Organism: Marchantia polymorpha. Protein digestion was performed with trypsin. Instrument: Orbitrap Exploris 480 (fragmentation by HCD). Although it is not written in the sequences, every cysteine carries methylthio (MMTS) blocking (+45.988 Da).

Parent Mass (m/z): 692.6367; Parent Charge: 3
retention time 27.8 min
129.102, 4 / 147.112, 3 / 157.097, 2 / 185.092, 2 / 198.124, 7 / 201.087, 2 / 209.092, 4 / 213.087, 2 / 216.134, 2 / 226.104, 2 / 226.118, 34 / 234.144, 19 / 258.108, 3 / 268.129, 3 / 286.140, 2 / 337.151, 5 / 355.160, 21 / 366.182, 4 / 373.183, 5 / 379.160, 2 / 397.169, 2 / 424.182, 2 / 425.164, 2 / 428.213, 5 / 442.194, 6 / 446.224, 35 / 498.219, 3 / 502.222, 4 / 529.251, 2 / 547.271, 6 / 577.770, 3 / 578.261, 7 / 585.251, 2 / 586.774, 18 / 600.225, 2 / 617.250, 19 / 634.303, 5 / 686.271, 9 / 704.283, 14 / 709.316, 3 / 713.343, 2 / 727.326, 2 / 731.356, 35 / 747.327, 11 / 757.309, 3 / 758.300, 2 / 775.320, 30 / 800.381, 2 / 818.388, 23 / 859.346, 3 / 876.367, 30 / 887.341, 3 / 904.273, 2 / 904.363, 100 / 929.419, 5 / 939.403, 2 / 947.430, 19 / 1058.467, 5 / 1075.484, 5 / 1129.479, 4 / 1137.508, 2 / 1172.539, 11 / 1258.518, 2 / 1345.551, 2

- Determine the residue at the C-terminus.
  K, that is, lysine.

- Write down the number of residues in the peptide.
  19 amino acid residues.

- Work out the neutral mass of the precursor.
  Subtract 1.00728 from the m/z and multiply the result by 3: 2074.888 Da.

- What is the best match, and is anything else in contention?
  RTDEDSAEPQESPSTPDSK (0.99)

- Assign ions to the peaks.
  147.112 = y1 | 234.144 = y2 | 446.224 = y4 | 547.271 = y5 | 634.303 = y6 | 731.356 = y7 | 366.182 = y7++ | 818.388 = y8 | 947.430 = y9 | 1075.484 = y10 | 1172.539 = y11 | 586.774 = y11++ | 373.183 = b3 | 502.222 = b4 | 617.250 = b5 | 704.283 = b6 | 775.320 = b7 | 904.363 = b8 | 1129.479 = b10 | 1258.518 = b11 | 1345.551 = b12 | 129.102 = y1-H2O | 216.134 = y2-H2O | 428.213 = y4-H2O | 713.343 = y7-H2O | 800.381 = y8-H2O | 929.419 = y9-H2O | 1058.467 = y10-NH3 | 577.770 = y11-H2O++ | 578.261 = y11-NH3++ | 600.225 = b5-NH3 | 686.271 = b6-H2O | 757.309 = b7-H2O | 758.300 = b7-NH3 | 379.160 = b7-H2O++ | 887.341 = b8-NH3 | 747.327 = a7 | 876.367 = a8 | 157.097 = SP-CO internal | 185.092 = SP internal | 198.124 = PQ-CO internal | 201.087 = AE internal | 213.087 = PD internal | 226.118 = PQ internal | 258.108 = QE internal | 268.129 = PST-H2O internal | 286.140 = PST internal | 337.151 = EPQ-H2O internal | 355.160 = EPQ internal | 442.194 = PQES internal | 498.219 = PSTPD internal | 585.251 = PSTPDS internal

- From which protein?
  RRM domain-containing protein (AXG93_203s1170, A0A176VK52), residues 219 to 237.